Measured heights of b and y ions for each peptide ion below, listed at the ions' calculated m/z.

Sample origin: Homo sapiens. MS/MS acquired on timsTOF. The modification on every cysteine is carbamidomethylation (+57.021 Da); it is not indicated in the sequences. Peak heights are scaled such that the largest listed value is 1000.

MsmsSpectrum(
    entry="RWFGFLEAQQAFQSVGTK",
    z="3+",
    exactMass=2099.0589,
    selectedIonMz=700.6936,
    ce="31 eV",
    m_z=[305.18,343.19,383.71,404.22,404.25,468.74,483.26,491.28,504.26,547.28,547.29,568.29,582.80,619.34,632.32,647.33,667.84,694.35,766.41,807.43,837.45,936.47,965.51,1007.51,1093.56,1135.57,1164.60,1263.63,1293.64,1334.66],
    rel_int=[316,235,286,313,167,517,391,265,514,428,391,269,221,197,418,292,422,187,1000,241,384,381,364,479,418,299,126,119,139,160],
    ann=["y3","b2","y7++","b6++","y4","b7++","y9++","y5","b8++","b4","y10++","b9++","y11++","y6","b10++","y12++","b11++","b5","y7","b6","y8","b7","y9","b8","y10","b9","y11","b10","y12","b11"]
)

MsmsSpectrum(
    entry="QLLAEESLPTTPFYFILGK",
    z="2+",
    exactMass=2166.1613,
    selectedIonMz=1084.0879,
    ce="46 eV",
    m_z=[242.15,317.22,355.23,426.27,430.30,555.31,577.37,684.36,740.43,771.39,884.47,887.50,981.53,984.56,1082.57,1085.60,1186.65,1283.70,1396.79,1483.82,1612.86],
    rel_int=[693,759,925,467,779,407,422,206,312,392,553,181,236,452,261,895,347,1000,236,422,231],
    ann=["b2","y3","b3","b4","y4","b5","y5","b6","y6","b7","b8","y7","b9","y8","b10","y9","y10","y11","y12","y13","y14"]
)

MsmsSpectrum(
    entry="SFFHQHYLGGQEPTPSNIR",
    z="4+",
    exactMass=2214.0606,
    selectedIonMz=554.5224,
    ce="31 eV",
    m_z=[288.20,293.67,392.68,402.25,474.21,489.28,521.27,530.75,559.26,586.33,587.78,647.29,651.80,687.38,716.33,764.85,784.35,784.43,947.42,1060.50,1117.52,1174.54,1302.60,1431.64],
    rel_int=[86,331,281,288,181,355,214,446,214,1000,248,117,163,169,126,118,208,48,67,67,96,110,72,70],
    ann=["y2","y5++","b6++","y3","b7++","y4","y9++","b8++","b9++","y5","b10++","b5","b11++","y6","b12++","b13++","b6","y7","b7","b8","b9","b10","b11","b12"]
)

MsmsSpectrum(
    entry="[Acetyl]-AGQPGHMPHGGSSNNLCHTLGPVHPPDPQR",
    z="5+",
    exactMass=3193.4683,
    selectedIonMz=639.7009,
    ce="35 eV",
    m_z=[299.14,355.19,400.23,515.26,550.29,590.27,606.83,612.31,657.35,709.36,721.31,976.48,1076.97,1120.53],
    rel_int=[238,228,1000,135,573,150,212,91,254,114,161,148,119,150],
    ann=["b3","y6++","y3","y4","y10++","b6","y11++","y5","y12++","y6","b7","y17++","b21++","y21++"]
)

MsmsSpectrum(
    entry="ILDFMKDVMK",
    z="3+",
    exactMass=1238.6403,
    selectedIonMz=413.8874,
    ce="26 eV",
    m_z=[278.15,342.20,377.22,449.73,563.79,620.34,898.45,1013.48],
    rel_int=[796,744,388,737,1000,342,401,579],
    ann=["y2","b3","y3","y7++","y9++","y5","y7","y8"]
)

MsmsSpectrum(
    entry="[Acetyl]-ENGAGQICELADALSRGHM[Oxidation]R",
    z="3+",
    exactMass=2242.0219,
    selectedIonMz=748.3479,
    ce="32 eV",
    m_z=[414.16,672.34,759.37,822.90,872.45,915.44,943.49,1036.49],
    rel_int=[660,493,1000,783,345,887,532,399],
    ann=["b4","y5","y6","y14++","y7","y16++","y8","y19++"]
)

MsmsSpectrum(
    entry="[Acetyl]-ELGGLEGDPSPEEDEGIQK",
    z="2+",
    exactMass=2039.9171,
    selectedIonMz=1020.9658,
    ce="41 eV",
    m_z=[388.26,399.19,445.28,512.27,641.31,698.34,813.36,997.45,1044.48,1228.57,1352.59,1400.62],
    rel_int=[591,1000,730,584,577,350,423,285,489,438,445,153],
    ann=["y3","b4","y4","b5","b6","b7","b8","b10","y9","y11","b13","y13"]
)

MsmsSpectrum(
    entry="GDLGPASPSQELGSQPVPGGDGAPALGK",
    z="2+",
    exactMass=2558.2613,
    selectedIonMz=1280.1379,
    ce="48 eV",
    m_z=[485.31,511.25,598.28,939.49,1135.61],
    rel_int=[510,1000,620,350,470],
    ann=["y5","b6","b7","y11","y13"]
)

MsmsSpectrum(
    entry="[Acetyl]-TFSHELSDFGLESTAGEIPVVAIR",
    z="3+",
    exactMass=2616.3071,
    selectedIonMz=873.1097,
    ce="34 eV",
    m_z=[288.20,359.24,379.18,458.31,477.29,480.21,512.81,557.38,563.33,582.25,606.85,638.80,644.27,654.43,671.37,703.32,727.91,746.83,757.35,767.51,797.36,829.96,832.88,844.38,861.39,887.47,896.56,925.91,953.58,959.41,982.45,1024.61,1030.98,1080.51,1106.48,1125.66,1130.04,1163.50,1165.56,1212.69,1276.58,1341.74,1405.63,1492.66,1664.74],
    rel_int=[317,293,251,290,301,208,792,324,510,548,309,1000,239,892,367,560,259,259,259,262,425,355,402,201,282,205,239,421,656,347,332,321,282,239,494,201,487,266,232,185,212,124,151,251,108],
    ann=["y2","y3","b6++","y4","y9++","b8++","y10++","y5","y11++","b10++","y12++","b11++","b5","y6","y13++","b12++","y14++","b13++","b6","y7","b14++","y16++","b15++","b7","b16++","y17++","y8","b17++","y9","b8","b18++","y10","b19++","b20++","b9","y11","b21++","b10","b22++","y12","b11","y13","b12","b13","b15"]
)

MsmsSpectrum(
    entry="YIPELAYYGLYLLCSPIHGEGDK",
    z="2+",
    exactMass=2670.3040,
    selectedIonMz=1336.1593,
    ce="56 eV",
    m_z=[319.16,448.20,503.25,505.23,616.33,642.28,687.37,850.43,852.42,939.45,1013.50,1070.52,1099.48,1183.60,1212.57,1325.65,1346.67,1488.72,1658.82],
    rel_int=[536,1000,405,261,745,327,477,248,288,314,438,288,340,601,209,327,667,301,307],
    ann=["y3","y4","b4","y5","b5","y6","b6","b7","y8","y9","b8","b9","y10","b10","y11","y12","b11","y13","y15"]
)

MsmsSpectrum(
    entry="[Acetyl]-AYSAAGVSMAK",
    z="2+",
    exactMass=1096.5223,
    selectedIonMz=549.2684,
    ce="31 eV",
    m_z=[349.19,364.15,436.22,506.22,535.29,563.25,662.31,663.35,749.35,821.42,880.39,951.42,984.48],
    rel_int=[706,545,1000,818,392,336,217,280,259,497,294,406,524],
    ann=["y3","b3","y4","b5","y5","b6","b7","y7","b8","y9","b9","b10","y10"]
)

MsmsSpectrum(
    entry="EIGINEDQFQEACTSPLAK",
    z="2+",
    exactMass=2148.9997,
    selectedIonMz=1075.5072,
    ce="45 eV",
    m_z=[300.16,428.29,515.32,616.37,656.32,776.40,847.43,899.41,976.48,1046.48,1104.54,1174.54,1251.60,1374.62,1494.69],
    rel_int=[1000,745,613,472,764,490,368,679,490,274,604,708,481,773,396],
    ann=["b3","y4","y5","y6","b6","y7","y8","b8","y9","b9","y10","b10","y11","b12","y13"]
)

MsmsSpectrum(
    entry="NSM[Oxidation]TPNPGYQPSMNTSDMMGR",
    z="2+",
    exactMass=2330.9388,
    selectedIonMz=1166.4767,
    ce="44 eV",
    m_z=[450.17,661.26,1042.41,1106.46,1226.50],
    rel_int=[1000,841,449,753,565],
    ann=["b4","b6","y9","b10","y11"]
)